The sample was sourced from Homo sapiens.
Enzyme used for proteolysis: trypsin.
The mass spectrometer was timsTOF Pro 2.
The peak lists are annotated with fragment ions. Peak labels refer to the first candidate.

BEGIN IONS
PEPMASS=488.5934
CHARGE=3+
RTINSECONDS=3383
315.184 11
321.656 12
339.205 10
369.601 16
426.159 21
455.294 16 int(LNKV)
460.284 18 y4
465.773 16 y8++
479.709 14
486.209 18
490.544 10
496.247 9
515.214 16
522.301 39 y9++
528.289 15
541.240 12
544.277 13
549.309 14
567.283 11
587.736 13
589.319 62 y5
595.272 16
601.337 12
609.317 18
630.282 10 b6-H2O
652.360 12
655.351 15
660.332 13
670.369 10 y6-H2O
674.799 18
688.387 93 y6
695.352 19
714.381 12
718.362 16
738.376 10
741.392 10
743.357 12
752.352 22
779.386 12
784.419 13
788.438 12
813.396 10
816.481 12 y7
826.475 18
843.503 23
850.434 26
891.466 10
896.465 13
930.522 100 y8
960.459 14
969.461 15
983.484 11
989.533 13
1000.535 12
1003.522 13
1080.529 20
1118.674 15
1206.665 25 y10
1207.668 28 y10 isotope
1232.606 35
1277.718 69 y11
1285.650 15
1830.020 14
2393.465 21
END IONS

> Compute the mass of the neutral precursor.
(m/z − 1.00728) × 3 = 1462.758 Da.

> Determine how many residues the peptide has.
13 residues long.

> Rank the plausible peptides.
1) DAAYLNKVELEAK, 99%

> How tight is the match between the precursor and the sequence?
m/z calculated: 488.5962. Resulting error: -5.7 ppm.